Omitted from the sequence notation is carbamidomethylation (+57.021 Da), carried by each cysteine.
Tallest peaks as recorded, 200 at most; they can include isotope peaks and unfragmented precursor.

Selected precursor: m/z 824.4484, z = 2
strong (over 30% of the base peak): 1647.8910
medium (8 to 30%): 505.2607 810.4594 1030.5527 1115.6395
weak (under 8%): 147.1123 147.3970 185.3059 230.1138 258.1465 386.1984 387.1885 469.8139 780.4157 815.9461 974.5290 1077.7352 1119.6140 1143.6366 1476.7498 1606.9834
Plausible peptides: {"MLRQPALYGITQEK": 0.90}
Modified residues: none; Formula: C73H122N20O21S; Precursor mass error: +0.5 ppm; Share of listed intensity explained: 85%; Cleavages seen: 5 of 13; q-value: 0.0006; Source protein: U5 small nuclear ribonucleoprotein 200 kDa helicase (LOC113505650, A0A7E5WTU0)
Identified fragments:
147.1123	y1
258.1465	y2-H2O
386.1984	y3-H2O
387.1885	y3-NH3
505.2607	y4
810.4594	b7
815.9461	p-NH3 2+
1030.5527	b9
1115.6395	a10
1119.6140	y10
1143.6366	b10
1647.8910	p

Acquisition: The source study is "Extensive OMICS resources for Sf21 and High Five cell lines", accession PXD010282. Species in the dataset: Spodoptera frugiperda and Trichoplusia ni. Sample details: strain: High Five; material: cells; extract: tryptic peptides, high pH reversed-phase prefractionated; method: MaxQuant Andromeda peak list, HCD FTMS. The digesting enzyme was trypsin. Fragment peaks have been charge-reduced to 1+ wherever their charge could be determined.